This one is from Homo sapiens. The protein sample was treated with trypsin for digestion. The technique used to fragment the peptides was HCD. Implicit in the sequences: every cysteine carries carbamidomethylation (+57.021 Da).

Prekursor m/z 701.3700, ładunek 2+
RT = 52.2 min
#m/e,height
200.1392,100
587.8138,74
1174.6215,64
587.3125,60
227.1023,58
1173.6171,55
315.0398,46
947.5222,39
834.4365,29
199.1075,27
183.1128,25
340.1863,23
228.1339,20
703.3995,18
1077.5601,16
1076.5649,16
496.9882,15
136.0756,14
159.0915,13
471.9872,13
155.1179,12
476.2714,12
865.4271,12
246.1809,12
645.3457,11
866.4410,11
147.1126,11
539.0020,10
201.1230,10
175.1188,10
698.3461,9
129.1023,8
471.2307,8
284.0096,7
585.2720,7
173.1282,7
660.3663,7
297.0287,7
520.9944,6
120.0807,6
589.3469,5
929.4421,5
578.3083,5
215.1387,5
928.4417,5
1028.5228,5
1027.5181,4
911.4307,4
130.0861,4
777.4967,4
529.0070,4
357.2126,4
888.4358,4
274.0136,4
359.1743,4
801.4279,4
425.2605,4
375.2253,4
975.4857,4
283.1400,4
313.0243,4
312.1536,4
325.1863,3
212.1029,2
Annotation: 147.1126 is y1 +K, 246.1809 is y2 +V, 375.2253 is y3 +E, 476.2714 is y4 +T, 703.3995 is y6 +NI, 834.4365 is y7 +M, 947.5222 is y8 +I, 1076.5649 is y9 +E, 1173.6171 is y10 +P, 587.3125 is y10²⁺, 228.1339 is b2 +NL, 325.1863 is b3 +P, 129.1023 is y1-H2O, 130.0861 is y1-NH3, 357.2126 is y3-H2O, 578.3083 is y10-H2O²⁺, 200.1392 is a2, 199.1075 is internal-PE-CO, 215.1387 is internal-IT, 227.1023 is internal-PE, 340.1863 is internal-LPE, 359.1743 is internal-IMN, 585.2720 is internal-PEIMN, 587.8138 is y10²⁺+i, 1077.5601 is y9+i, 1174.6215 is y10+i
Best match: NLPEIMNITEVK with an M+1 precursor
P(correct): 0.90
PTMs: none; Formula: C61H105N15O20S; Monoisotopic mass: 1399.7381 Da; Matched intensity: 67%; From protein: EKC/KEOPS complex subunit TPRKB (TPRKB, Q9Y3C4); Residues: 135-146